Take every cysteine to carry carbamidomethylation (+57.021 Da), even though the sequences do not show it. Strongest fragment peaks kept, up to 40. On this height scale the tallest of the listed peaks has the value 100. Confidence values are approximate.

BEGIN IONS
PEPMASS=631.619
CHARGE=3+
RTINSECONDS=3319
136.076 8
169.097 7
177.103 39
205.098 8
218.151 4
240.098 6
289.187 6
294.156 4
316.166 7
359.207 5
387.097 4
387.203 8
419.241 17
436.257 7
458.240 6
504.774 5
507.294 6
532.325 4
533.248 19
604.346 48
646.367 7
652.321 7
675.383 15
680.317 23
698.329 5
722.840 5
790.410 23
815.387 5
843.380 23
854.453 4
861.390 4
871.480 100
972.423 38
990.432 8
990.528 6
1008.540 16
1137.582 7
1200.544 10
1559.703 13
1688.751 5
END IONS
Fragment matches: a2 at 177.10, b2 at 205.10, y3 at 419.24, y8 2+ at 504.77, y4 at 532.33, y5 at 646.37, y11 2+ at 722.84, y7-NH3 at 854.45, y7 at 871.48, y8 at 1008.54, y9 at 1137.58, y12 at 1559.70, y13 at 1688.75
What it could be:
  GFEDCFEHPQNIPFR - near certain
Elemental formula: C85H117N23O25S
Calculated monoisotopic mass: 1891.8312 Da
Intensity explained: 42%
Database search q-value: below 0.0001
Protein: L-ascorbate 6-phosphate lactonase (ulaG, A0A0B7GSZ2)
Protein positions: 350-364
Observed mass: 1891.835 Da
Another precursor seems to contribute: EQGVHFYEIDAPAFAAK, 3+, precursor 631.65. Ions: y2 at 218.15, y3 at 289.19, y4 at 436.26, y5 at 507.29, y6 at 604.35, y7 at 675.38, b6 at 698.33, y8 at 790.41, b7 at 861.39, b8 at 990.43

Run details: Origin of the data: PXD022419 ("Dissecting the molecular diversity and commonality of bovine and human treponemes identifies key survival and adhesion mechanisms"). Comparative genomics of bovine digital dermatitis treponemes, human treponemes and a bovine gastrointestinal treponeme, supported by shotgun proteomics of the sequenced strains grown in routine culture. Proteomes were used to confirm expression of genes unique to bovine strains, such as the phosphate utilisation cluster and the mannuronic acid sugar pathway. Recorded for this sample: organism: Treponema phagedenis; material: cell pellet. Cleaved with trypsin. MS instrument: Q Exactive.